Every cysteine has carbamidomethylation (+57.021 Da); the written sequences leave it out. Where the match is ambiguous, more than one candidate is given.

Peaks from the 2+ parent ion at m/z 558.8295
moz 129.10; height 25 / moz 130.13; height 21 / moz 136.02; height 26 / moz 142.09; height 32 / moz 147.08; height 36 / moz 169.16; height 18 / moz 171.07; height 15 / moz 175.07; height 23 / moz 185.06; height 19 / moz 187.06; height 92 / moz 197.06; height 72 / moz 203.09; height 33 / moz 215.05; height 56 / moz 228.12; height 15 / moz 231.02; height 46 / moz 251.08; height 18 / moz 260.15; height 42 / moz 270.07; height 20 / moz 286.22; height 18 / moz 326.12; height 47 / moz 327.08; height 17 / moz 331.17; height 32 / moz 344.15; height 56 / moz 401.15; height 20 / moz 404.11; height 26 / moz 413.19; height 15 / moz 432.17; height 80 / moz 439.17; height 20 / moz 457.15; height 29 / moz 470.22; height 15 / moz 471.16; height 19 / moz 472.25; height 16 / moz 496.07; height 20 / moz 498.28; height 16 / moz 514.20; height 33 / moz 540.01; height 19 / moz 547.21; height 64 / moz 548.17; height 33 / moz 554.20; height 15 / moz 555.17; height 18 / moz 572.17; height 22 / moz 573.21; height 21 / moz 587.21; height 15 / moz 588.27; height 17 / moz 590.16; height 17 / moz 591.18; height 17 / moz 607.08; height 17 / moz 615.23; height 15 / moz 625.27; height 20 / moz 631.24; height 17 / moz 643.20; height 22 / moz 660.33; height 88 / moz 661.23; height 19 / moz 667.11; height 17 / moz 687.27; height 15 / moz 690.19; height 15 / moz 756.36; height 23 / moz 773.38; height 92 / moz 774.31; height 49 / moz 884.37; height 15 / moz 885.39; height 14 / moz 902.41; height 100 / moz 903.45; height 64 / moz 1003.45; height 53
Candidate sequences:
1. LTELLDTALK - confident
Molecular formula: C50H89N11O17
Calculated monoisotopic mass: 1115.6438 Da
Mass error: +0.6 ppm
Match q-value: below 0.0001
Source protein: Flavin-dependent dehydrogenase (Tery_1762, Q114Q2)
Taxon: Trichodesmium erythraeum
Measured neutral mass: 1115.644 Da
Stretches of unproven order: none
Identified fragments:
mz,ion
129.10,y1-H2O
147.08,y1
187.06,a2
197.06,b2-H2O
215.05,b2
260.15,y2
326.12,b3-H2O
331.17,y3
344.15,b3
432.17,y4
439.17,b4-H2O
457.15,b4
547.21,y5
660.33,y6
661.23,y6 M+1
756.36,y7-NH3
773.38,y7
774.31,y7 M+1
902.41,y8
903.45,y8 M+1
1003.45,y9

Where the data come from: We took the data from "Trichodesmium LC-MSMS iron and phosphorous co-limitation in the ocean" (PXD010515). Sampled organism(s): Trichodesmium erythraeum IMS101. Digestion protease: trypsin. Note that the instrument was Orbitrap Fusion. Low-resolution MS/MS; allow 0.5 m/z on fragment masses.